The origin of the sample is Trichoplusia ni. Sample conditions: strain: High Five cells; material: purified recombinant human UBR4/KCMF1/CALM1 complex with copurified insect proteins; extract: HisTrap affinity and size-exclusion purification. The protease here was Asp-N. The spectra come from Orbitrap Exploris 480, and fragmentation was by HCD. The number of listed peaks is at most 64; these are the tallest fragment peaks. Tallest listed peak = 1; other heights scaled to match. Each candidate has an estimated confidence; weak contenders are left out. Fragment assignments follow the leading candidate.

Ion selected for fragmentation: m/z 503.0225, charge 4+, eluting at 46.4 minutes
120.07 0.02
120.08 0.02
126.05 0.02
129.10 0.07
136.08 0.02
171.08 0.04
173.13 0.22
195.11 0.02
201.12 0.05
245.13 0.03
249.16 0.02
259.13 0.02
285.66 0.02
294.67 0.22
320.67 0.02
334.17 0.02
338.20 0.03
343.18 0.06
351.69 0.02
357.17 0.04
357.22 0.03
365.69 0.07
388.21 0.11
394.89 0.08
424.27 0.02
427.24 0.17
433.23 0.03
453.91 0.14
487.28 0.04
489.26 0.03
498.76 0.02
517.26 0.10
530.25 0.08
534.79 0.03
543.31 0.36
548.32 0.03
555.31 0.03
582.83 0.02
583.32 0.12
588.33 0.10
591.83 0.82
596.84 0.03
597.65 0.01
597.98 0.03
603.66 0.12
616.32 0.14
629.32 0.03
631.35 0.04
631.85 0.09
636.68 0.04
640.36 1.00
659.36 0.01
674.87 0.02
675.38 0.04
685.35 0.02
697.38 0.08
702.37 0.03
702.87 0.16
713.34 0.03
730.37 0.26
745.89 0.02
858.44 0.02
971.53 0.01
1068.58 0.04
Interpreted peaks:
338.20	y6++
543.31	y10++
591.83	y11++
394.89	y11+++
640.36	y12++
427.24	y12+++
697.38	y13++
603.66	y16+++
636.68	y17+++
201.12	b2
357.22	b3
517.26	b4
259.13	b4++
616.32	b5
730.37	b6
365.69	b6++
858.44	y8-NH3
971.53	y9-NH3
1068.58	y10-NH3
534.79	y10-NH3++
582.83	y11-H2O++
583.32	y11-NH3++
631.35	y12-H2O++
631.85	y12-NH3++
713.34	b6-NH3
357.17	b6-NH3++
173.13	a2
489.26	a4
588.33	a5
702.37	a6
498.76	p-NH3++++
195.11	internal PP
530.25	internal RC[Carbamidomethyl]VN
Top candidate: TVRC[Carbamidomethyl]VNPPPLAERRVSAS
Est. probability: 99%
Modified residues: carbamidomethylation on C4; Molecular formula: C84H145N29O26S; Backbone bonds with an ion: 9 of 17; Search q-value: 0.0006; Specificity: one end was not made by the enzyme; Order not fixed by the main ion series: P9-E12, R13-S18